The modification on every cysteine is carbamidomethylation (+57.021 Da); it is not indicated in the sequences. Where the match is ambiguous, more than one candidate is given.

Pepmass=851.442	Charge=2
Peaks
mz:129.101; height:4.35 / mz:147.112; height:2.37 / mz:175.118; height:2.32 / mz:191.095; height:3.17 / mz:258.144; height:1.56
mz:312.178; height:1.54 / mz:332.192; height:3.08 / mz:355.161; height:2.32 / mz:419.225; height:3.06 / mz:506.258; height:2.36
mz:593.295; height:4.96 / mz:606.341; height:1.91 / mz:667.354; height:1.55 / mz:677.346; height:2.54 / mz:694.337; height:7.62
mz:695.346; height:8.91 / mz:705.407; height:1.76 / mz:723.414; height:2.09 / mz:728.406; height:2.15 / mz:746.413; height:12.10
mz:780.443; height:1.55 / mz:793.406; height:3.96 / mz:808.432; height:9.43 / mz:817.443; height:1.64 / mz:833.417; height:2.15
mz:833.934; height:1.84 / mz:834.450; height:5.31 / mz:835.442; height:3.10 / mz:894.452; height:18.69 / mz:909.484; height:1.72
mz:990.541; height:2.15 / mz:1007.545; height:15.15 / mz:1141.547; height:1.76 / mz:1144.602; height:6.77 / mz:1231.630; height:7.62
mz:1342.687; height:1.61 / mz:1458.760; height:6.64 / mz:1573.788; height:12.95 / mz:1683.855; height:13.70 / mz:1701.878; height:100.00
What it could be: {"KDVQSHITVTSSSGQK": "99%"}
Mods: none; Chemical formula: C70H120N22O27; Intensity explained: 79%; Taxon: Streptomyces rimosus; Precursor neutral mass: 1700.869 Da; Residues whose order the peaks leave open: V3-Q4, G14-Q15
Ions assigned:
y1-18: 129.101
y1: 147.112
y2-17: 258.144
y3: 332.192
y4: 419.225
y5: 506.258
y6: 593.295
a6: 667.354
b6-18: 677.346
y7: 694.337
b6: 695.346
a7: 780.443
y8: 793.406
b7: 808.432
y9: 894.452
b8: 909.484
b9-18: 990.541
y10: 1007.545
y11: 1144.602
y12: 1231.630
y14: 1458.760
y15: 1573.788
prec: 1701.878

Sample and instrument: The specimen is from Streptomyces rimosus subsp. rimosus. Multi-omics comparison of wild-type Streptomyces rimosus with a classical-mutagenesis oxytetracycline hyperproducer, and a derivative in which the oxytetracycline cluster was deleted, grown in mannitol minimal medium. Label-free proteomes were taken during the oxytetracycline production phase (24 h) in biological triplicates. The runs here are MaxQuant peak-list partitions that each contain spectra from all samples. Enzymatic digestion was performed using trypsin. Spectra were acquired on Q Exactive HF. Fragment m/z values are singly charged equivalents where a charge could be assigned, and as recorded otherwise.